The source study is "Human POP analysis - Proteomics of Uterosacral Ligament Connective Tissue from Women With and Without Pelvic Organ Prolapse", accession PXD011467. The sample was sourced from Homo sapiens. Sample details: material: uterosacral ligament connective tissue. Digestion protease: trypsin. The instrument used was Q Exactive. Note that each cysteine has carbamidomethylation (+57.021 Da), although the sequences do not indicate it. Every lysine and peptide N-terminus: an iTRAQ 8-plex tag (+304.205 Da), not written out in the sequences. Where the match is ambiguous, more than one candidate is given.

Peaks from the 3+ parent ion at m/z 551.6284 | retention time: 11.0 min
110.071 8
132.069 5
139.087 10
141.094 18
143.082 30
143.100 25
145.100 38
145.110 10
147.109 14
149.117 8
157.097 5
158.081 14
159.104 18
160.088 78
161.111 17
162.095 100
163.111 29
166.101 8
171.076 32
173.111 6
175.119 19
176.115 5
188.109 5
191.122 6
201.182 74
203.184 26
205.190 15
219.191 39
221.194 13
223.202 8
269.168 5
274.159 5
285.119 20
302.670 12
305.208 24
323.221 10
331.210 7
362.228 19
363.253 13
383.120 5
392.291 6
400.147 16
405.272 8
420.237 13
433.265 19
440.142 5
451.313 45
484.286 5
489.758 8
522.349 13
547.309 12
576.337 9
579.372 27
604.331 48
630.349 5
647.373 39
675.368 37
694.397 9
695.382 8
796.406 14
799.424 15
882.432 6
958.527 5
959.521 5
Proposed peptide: GANGAP[Oxidation]GNDGAK
P(correct): 0.70
Observed mass: 1651.863 Da
Peak annotations:
- y1, 451.313
- y2, 522.349
- y3, 579.372
- y4, 694.397
- y7^2+, 489.758
- b1, 362.228
- b2, 433.265
- b3, 547.309
- b4, 604.331
- b5, 675.368
- a2, 405.272
- a4, 576.337
- a5, 647.373
- int(P[Oxidation]GN), 285.119
- cleaved tag, 305.208